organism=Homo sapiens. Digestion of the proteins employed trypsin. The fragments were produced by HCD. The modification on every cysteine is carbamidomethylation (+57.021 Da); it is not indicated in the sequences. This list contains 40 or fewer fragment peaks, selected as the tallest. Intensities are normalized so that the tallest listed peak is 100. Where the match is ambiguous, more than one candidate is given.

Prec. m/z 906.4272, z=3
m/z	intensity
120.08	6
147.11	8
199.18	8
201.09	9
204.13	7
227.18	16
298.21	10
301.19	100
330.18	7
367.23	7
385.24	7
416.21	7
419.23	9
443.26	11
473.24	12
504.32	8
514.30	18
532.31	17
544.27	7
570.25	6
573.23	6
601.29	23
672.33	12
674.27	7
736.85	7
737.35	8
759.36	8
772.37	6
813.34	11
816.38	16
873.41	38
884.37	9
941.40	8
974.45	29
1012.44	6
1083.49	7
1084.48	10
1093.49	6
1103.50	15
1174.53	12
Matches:
* LLASFPSAGEQGGEAGAAETGGSAGAGDPGK: 0.99
Chemical formula: C113H177N33O45 | Calculated monoisotopic mass: 2716.2576 Da | Intensity explained: 82% | Bond coverage: 18 of 30 | Protein: Transforming acidic coiled-coil-containing protein 2 (TACC2, O95359) | Taxon: Homo sapiens | Precursor neutral mass: 2716.260 Da
Peak annotations:
147.11 y_1+
204.13 y_2+
301.19 y_3+
416.21 y_4+
473.24 y_5+
544.27 y_6+
601.29 y_7+
672.33 y_8+
759.36 y_9+
816.38 y_10+
873.41 y_11+
974.45 y_12+
1103.50 y_13+
1174.53 y_14+
1093.49 y_26++
227.18 b_2+
298.21 b_3+
385.24 b_4+
532.31 b_5+
1084.48 y_26-H2O++
367.23 b_4-H2O+
514.30 b_5-H2O+
199.18 a_2+
504.32 a_5+
201.09 int(EA)
419.23 int(LASF)
570.25 int(PSAGEQ)
120.08 F immonium